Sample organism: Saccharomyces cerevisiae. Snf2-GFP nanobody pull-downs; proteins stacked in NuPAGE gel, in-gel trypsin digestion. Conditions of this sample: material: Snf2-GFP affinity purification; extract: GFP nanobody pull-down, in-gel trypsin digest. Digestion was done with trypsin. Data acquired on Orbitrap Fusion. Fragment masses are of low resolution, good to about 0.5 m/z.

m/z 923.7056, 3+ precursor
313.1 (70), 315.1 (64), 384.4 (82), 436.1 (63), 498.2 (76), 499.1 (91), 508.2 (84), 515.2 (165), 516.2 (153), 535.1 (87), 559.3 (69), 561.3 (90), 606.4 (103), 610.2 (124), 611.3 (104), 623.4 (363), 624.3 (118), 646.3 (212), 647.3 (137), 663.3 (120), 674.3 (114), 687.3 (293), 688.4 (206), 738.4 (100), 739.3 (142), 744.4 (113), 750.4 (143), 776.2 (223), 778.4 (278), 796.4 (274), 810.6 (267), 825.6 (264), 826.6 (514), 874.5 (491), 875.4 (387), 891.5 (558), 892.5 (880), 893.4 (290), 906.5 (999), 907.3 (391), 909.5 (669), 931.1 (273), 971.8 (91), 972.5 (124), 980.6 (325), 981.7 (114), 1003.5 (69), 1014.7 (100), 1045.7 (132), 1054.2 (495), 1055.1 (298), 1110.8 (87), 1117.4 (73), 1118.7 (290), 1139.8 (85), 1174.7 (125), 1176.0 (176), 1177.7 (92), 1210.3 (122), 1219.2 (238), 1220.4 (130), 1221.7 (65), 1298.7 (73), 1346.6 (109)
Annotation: 436.1 -> y3 +NM(+15.99)R | 687.3 -> y5 +NH | 1003.5 -> y8 +NSN(+0.98) | 1117.4 -> y9 +N | 559.3 -> y9(2+) | 1346.6 -> y11 +NN(+0.98) | 825.6 -> y14(2+) +TSD | 931.1 -> y16(2+) +PN | 980.6 -> y17(2+) +V | 1054.2 -> y18(2+) +F | 1118.7 -> y19(2+) +E | 1219.2 -> y21(2+) +SN | 663.3 -> b7 | 909.5 -> b9 +FV | 1221.7 -> b12 +PNT | 826.6 -> b16(2+) | 315.1 -> b4-18 | 891.5 -> b9-18 | 892.5 -> b9-17 | 893.4 -> b9-17 M+1
Possible peptides:
* SSSASNEFVPNTSDNN(+0.98)NNSN(+0.98)NHNM(+15.99)R, 0.15
* SSSASNEFVPNTSDNN(+0.98)NN(+0.98)SNNHNM(+15.99)R, 0.15
* SSSASNEFVPNTSDNN(+0.98)NNSNN(+0.98)HNM(+15.99)R, 0.10
* SSSASNEFVPNTSDN(+0.98)NNNSN(+0.98)NHNM(+15.99)R, 0.10